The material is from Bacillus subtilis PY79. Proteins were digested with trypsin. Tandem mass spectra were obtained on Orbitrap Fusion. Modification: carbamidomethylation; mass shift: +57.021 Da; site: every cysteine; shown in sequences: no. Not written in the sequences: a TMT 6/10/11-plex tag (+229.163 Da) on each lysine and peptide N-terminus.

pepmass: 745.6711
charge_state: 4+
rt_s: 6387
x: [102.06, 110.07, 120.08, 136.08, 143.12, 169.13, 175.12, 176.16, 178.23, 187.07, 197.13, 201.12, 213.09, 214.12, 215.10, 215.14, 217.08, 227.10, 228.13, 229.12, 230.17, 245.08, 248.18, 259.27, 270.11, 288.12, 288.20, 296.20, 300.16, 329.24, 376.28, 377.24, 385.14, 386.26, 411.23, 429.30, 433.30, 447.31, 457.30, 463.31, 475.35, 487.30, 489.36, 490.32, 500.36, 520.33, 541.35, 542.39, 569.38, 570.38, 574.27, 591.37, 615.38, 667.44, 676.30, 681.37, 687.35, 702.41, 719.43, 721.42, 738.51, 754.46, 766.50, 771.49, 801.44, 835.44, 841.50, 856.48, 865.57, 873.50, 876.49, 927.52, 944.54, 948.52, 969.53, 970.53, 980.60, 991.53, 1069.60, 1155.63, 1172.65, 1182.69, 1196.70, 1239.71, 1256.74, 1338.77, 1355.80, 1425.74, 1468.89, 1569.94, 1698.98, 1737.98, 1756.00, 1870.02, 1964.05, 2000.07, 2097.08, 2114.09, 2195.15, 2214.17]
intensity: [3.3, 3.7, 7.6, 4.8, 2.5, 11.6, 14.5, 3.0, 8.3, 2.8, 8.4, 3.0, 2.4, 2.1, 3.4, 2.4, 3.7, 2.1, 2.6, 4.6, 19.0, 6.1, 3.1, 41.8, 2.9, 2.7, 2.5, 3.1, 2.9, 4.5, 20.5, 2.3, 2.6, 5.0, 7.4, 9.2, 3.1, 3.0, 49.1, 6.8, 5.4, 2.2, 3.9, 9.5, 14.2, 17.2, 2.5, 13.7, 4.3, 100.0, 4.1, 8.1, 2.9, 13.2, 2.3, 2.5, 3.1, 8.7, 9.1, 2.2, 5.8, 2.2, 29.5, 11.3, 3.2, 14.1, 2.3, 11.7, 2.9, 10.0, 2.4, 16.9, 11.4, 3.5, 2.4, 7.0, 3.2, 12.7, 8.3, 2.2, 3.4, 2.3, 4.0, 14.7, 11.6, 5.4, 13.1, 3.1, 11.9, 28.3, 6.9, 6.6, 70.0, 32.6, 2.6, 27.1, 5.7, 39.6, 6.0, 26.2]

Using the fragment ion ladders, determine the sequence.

The 4+ precursor ion, m/z 745.6711, has neutral mass 2978.655 Da.

y ladder, starting at 19.018 for water plus a proton, read from the C-terminus:
y1 175.12: +156.10 = R
y2 288.20: +113.08 = L/I
y4 500.36: +212.16 = a gap that could be L/I + V
y5 615.38: +115.02 = D
y6 771.49: +156.11 = R
y(n) 1256.74: +485.25 = an open gap
y(n) 1355.80: +99.06 = V
y(n) 1468.89: +113.09 = L/I
y(n) 1569.94: +101.05 = T
y(n) 1698.98: +129.04 = E
y(n) 1756.00: +57.02 = G
y(n) 2000.07: +244.07 = a gap that could be D + E, or M(+15.99) + P
y(n) 2214.17: +214.10 = a gap that could be D + V
The gap from the last y ion to the whole peptide (MH+) is 765.49, which corresponds to an open gap

b ions read from the N-terminal end; the starting point is a proton (1.007):
b1 329.24: +328.23 = V with the terminal +229.16
b2 386.26: +57.02 = G
b3 457.30: +71.04 = A
b4 570.38: +113.08 = L/I
b5 667.44: +97.06 = P
b6 766.50: +99.06 = V
b7 865.57: +99.07 = V
b8 980.60: +115.03 = D

Sequence with mass gaps: VGALPVVD[244.07]GETLV[485.25]RD[212.16]LR. I and L are not distinguished.

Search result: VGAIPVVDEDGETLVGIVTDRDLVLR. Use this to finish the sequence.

ED weighs 244.070, for the gap of 244.07.
GIVTD weighs 485.249, for the gap of 485.25.
LV weighs 212.152, for the gap of 212.16.
Whole peptide: calculated 2978.649 Da, measured 2978.655.

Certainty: confident
Matched peaks: immonium E = 102.06; PV-CO internal = 169.13; y1+ = 175.12; GE internal = 187.07; PV internal = 197.13; VT internal = 201.12; VD internal = 215.10; TL internal = 215.14; TD internal = 217.08; DL internal = 229.12; tag ion = 230.17; DE internal = 245.08; GET-H2O internal = 270.11; GET internal = 288.12; y2+ = 288.20; PVV internal = 296.20; b1+ = 329.24; y6-H2O++ = 377.24; b2+ = 386.26; PVVD internal = 411.23; a3+ = 429.30; b3+ = 457.30; y4+ = 500.36; a4+ = 542.39; b4+ = 570.38; y5+ = 615.38; b5+ = 667.44; a6+ = 738.51; y6-NH3+ = 754.46; b6+ = 766.50; y6+ = 771.49; b7+ = 865.57; y8-NH3+ = 970.53; b8+ = 980.60; y18-H2O++ = 991.53; y9-NH3+ = 1069.60; y10-NH3+ = 1182.69; y11-NH3+ = 1239.71; y11+ = 1256.74; y12-NH3+ = 1338.77; y12+ = 1355.80; y13+ = 1468.89; y14+ = 1569.94; y15+ = 1698.98; y16-H2O+ = 1737.98; y16+ = 1756.00; y18+ = 2000.07; y19-H2O+ = 2097.08; y20+ = 2214.17